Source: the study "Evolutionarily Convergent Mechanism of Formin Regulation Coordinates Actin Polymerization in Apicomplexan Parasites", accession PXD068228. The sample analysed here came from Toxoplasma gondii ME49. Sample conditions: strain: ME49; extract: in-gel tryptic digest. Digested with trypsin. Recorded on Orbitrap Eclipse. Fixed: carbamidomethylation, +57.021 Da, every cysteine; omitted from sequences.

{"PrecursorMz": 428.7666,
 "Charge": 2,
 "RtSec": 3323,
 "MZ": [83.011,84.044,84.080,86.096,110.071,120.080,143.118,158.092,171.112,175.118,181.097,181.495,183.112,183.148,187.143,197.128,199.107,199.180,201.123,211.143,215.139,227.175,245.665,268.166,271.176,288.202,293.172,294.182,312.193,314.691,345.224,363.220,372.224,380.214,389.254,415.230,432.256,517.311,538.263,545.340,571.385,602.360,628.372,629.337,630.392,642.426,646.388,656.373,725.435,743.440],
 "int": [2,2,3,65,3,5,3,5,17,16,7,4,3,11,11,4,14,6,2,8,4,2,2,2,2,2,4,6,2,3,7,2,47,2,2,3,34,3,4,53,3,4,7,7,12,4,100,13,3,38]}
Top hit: LPTLSGLR, probability 99%
Modifications: none
Calculated mass: 855.5178 Da
Error: +1.0 ppm
Backbone bonds with an ion: 7 of 7
Protein match: glutamine--tRNA ligase (TGME49_217460, A0A125YXL3)
Residues: 536-543
Precursor neutral mass: 855.519 Da
Residues whose order the peaks leave open: none
Peak labels: 175.118 y1, 288.202 y2, 345.224 y3, 432.256 y4, 545.340 y5, 646.388 y6, 743.440 y7, 372.224 y7^2, 211.143 b2, 312.193 b3, 158.092 y1-NH3, 271.176 y2-NH3, 415.230 y4-NH3, 628.372 y6-H2O, 314.691 y6-H2O^2, 725.435 y7-H2O, 363.220 y7-H2O^2, 294.182 b3-H2O, 183.148 a2, 143.118 internal GL-CO, 171.112 internal GL, 181.097 internal PT-H2O, 183.112 internal LS-H2O, 187.143 internal TL-CO, 197.128 internal TL-H2O, 199.107 internal PT, 201.123 internal LS, 215.139 internal TL, 86.096 imm(L/I)